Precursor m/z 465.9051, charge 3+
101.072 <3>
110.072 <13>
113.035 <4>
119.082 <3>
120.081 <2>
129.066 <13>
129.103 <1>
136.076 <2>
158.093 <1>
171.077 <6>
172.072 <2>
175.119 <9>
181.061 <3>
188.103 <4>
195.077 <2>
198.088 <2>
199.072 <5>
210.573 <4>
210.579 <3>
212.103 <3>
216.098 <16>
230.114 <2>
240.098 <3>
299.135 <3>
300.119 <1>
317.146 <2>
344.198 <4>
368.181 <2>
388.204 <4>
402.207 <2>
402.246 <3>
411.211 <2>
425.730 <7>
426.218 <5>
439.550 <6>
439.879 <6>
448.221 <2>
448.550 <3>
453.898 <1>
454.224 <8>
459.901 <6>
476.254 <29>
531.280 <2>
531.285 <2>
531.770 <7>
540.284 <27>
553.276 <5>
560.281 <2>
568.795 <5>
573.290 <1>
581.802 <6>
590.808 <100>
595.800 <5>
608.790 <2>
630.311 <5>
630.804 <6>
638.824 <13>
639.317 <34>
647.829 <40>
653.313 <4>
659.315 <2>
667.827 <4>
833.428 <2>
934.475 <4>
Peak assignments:
m/z 590.808: y9++
m/z 647.829: y10++
m/z 639.317: y10-NH3++
m/z 476.254: y7++
m/z 540.284: y8++
m/z 216.098: b2
m/z 638.824: y10-H2O++
m/z 175.119: y1
m/z 425.730: y6++
m/z 531.770: y8-NH3++
m/z 581.802: y9-H2O++
m/z 459.901: precursor-H2O+++
m/z 199.072: b2-NH3
m/z 344.198: y5++
m/z 188.103: a2
m/z 934.475: y7-NH3
m/z 402.246: y3
m/z 101.072: imm Q
m/z 212.103: int. TQ-H2O
m/z 299.135: b3-H2O
m/z 198.088: b2-H2O
m/z 136.076: imm Y
m/z 317.146: b3
m/z 833.428: y6-NH3
m/z 230.114: int. TQ
m/z 531.280: y8-H2O++
m/z 531.285: y4
m/z 158.093: y1-NH3
m/z 300.119: b3-NH3
Ranking:
#1 TNTQTYRENLR 0.99
Mods: none
Chemical formula: C57H94N20O21
Error: +2.3 ppm
Matched intensity: 70%
Neutral mass: 1394.693 Da
Order not fixed by the main ion series: N9-L10

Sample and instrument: Organism(s): Homo sapiens. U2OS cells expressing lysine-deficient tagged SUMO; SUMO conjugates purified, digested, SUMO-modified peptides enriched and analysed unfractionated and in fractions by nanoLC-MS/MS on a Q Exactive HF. The sample: strain: U2OS; material: cells; method: Q Exactive HF; fraction: F4. The fragments were produced by HCD.